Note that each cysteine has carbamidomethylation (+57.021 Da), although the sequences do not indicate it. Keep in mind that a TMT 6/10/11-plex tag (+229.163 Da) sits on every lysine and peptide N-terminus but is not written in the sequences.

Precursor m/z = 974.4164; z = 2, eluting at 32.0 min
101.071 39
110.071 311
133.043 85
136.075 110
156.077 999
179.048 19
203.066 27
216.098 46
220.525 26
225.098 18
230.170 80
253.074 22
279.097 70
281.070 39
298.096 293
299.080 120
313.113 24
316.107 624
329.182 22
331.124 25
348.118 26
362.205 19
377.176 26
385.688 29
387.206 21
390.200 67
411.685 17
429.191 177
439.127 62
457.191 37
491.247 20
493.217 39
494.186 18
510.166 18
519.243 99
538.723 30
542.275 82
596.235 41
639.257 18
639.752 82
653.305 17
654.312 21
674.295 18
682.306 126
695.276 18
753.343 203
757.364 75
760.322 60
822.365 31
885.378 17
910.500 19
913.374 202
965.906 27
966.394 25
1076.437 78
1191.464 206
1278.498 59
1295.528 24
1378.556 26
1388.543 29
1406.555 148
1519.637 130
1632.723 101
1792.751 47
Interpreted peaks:
  156.077 y1
  316.107 y2
  429.191 y3
  542.275 y4
  757.364 y6
  390.200 b1
  519.243 b2
  682.306 b3
  753.343 b4
  913.374 b5
  1076.437 b6
  1191.464 b7
  1278.498 b8
  1406.555 b9
  1519.637 b10
  1632.723 b11
  1792.751 b12
  298.096 y2-H2O
  653.305 y5-NH3
  1388.543 b9-H2O
  362.205 a1
  491.247 a2
  654.312 a3
  885.378 a5
  1378.556 a9
  965.906 prec-NH3++
  203.066 DS internal
  216.098 SQ internal
  279.097 YD internal
  313.113 DSQ-H2O internal
  329.182 SQL internal
  331.124 DSQ internal
  387.206 LLC internal
  439.127 CYD internal
  494.186 YDSQ internal
  510.166 ACYD internal
  101.071 imm. Q
  110.071 imm. H
  133.043 imm. C(cam)
  136.075 imm. Y
  230.170 intact tag
Proposed sequence: CEYACYDSQLLCH (secure)
Modifications: only the fixed ones
Formula: C79[13C]4H123N20[15N]O27S3
Calculated monoisotopic mass: 1946.8164 Da
Error: +0.9 ppm
Share of listed intensity explained: 86%
Backbone bonds with an ion: 12 of 12
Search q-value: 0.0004
Protein match: Dissimilatory-type sulfite reductase subunit alpha (dsrA, A0A6P1ZMT0)
Location: 183-195
Organism: Oceanidesulfovibrio marinus
Precursor neutral mass: 1946.818 Da
Order not fixed by the main ion series: none

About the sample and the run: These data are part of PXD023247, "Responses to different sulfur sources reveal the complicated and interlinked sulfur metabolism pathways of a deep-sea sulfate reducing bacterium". Sample organism: Oceanidesulfovibrio marinus. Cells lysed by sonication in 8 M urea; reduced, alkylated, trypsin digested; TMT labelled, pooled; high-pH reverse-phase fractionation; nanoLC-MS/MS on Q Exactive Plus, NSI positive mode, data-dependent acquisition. Sample details: run type: fraction series; strain: CS1; material: cells. Enzyme used for proteolysis: trypsin. Fragmentation was carried out by HCD, with Q Exactive Plus as the instrument.